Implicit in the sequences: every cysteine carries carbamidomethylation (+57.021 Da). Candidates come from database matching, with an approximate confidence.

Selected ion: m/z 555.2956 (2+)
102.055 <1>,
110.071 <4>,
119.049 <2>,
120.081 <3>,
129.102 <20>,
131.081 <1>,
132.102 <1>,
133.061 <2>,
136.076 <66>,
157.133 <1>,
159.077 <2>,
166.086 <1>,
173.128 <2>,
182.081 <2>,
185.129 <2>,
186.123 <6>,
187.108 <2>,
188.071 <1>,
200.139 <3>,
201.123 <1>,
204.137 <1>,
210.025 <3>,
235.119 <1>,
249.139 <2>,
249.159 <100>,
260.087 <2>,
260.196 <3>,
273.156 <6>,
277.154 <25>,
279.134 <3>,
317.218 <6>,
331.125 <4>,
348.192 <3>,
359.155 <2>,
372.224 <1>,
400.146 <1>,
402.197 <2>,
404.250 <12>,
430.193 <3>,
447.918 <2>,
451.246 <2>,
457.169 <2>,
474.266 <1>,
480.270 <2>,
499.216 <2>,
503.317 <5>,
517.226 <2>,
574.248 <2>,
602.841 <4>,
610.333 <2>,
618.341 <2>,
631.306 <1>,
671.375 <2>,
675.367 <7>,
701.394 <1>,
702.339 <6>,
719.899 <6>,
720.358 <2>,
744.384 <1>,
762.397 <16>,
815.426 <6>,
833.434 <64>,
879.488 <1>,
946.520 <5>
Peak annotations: 132.102: y1 +L, 260.196: y2 +K, 317.218: y3 +G, 404.250: y4 +S, 503.317: y5 +V, 618.341: y6 +D, 675.367: y7 +G, 762.397: y8 +S, 833.434: y9 +A, 946.520: y10 +I, 277.154: b2 +YI, 348.192: b3 +A, 744.384: y8-H2O, 815.426: y9-H2O, 249.159: a2, 131.081: internal-AS-CO, 157.133: internal-IA-CO, 159.077: internal-AS, 185.129: internal-IA, 186.123: internal-GK, 187.108: internal-VS, 260.087: internal-SGD, 273.156: internal-SGK, 331.125: internal-ASGD, 359.155: internal-SGDV, 372.224: internal-VSGK, 136.076: imm(Y)
Peptide: YIASGDVSGKL, 99%
Modifications: none
Mass error: +0.2 ppm
Explained intensity: 78%
Cleavages seen: 10 of 10
From protein: WD repeat-containing protein 1 (WDR1, O75083)
Residues whose order the peaks leave open: none

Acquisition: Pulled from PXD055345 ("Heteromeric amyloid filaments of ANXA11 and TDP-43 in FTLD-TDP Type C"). The sample material stems from Homo sapiens. Conditions of this sample: material: prefrontal cortex, sarkosyl-insoluble filament extract; clinical group: FTLD-TDP type C; extract: sarkosyl-insoluble, chymotrypsin digest; fraction: 2. Digestion was done with chymotrypsin. Mass spectrometer: Q Exactive Plus. Fragmentation method: HCD.